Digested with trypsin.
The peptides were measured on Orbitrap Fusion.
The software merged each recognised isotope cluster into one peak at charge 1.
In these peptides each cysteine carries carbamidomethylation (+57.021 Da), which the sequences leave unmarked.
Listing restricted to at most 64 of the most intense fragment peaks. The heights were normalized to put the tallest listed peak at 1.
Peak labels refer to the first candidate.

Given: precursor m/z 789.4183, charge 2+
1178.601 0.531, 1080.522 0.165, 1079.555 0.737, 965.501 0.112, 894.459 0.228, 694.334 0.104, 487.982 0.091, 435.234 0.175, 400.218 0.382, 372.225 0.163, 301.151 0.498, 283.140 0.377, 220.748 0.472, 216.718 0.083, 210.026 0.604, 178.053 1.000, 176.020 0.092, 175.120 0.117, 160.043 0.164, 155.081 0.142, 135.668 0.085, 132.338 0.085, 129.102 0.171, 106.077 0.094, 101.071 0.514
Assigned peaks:
175.12 y(1) +R
435.23 y(3) +PY
894.46 y(8)
965.50 y(9) +A
1079.56 y(10) +N
1178.60 y(11) +V
301.15 b(3) +ATQ
400.22 b(4) +V
155.08 b(2)-H2O
283.14 b(3)-H2O
372.23 a(4)
101.07 immonium Q
Match: ATQVVNASLGTTPYR [0.99]
Mods: none; Formula: C68H112N20O23; Calculated monoisotopic mass: 1576.8209 Da; Precursor mass error: +0.7 ppm; Share of listed intensity explained: 55%; Backbone bonds with an ion: 7 of 14; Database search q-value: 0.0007; Neutral mass: 1576.822 Da; Order not fixed by the main ion series: A1-Q3, S8-T12, P13-Y14